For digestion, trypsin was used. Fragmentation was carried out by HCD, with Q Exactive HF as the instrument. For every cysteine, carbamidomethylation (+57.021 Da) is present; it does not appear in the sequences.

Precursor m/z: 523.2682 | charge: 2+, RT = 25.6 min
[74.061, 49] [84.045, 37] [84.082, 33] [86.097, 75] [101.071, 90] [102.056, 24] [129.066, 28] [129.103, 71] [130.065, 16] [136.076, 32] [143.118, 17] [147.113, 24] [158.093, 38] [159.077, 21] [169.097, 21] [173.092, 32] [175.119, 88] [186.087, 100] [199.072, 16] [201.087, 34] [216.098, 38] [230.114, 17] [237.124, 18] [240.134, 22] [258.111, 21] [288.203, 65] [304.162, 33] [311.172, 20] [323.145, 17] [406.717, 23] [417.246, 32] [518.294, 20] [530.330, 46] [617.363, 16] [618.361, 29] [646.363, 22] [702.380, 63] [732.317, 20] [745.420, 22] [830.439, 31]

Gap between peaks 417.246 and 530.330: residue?
Observed difference: 113.084. Matching residue: leucine or isoleucine (L/I). Residue mass: 113.084.

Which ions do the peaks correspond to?
175.119 is y1 +R, 288.203 is y2 +I, 417.246 is y3 +E, 530.330 is y4 +I, 702.380 is y6 +GD, 830.439 is y7 +Q, 216.098 is b2 +TN, 158.093 is y1-NH3, 406.717 is y7-H2O²⁺, 199.072 is b2-NH3, 74.061 is a1, 84.045 is E-H2O immonium, 86.097 is L/I immonium, 101.071 is Q immonium, 102.056 is E immonium

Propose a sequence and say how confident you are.
TNQGDIEIR
Conf.: secure

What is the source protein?
Peptidyl-prolyl cis-trans isomerase (OGH68_18720, A0ABY6IAR4), residues 11 to 19.

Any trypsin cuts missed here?
It has none.

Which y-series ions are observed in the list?
y1, y2, y3, y4, y6 and y7.

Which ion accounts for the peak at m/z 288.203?
The ion at m/z 288.203 is y2, corresponding to the last 2 residues (IR), charge 1+.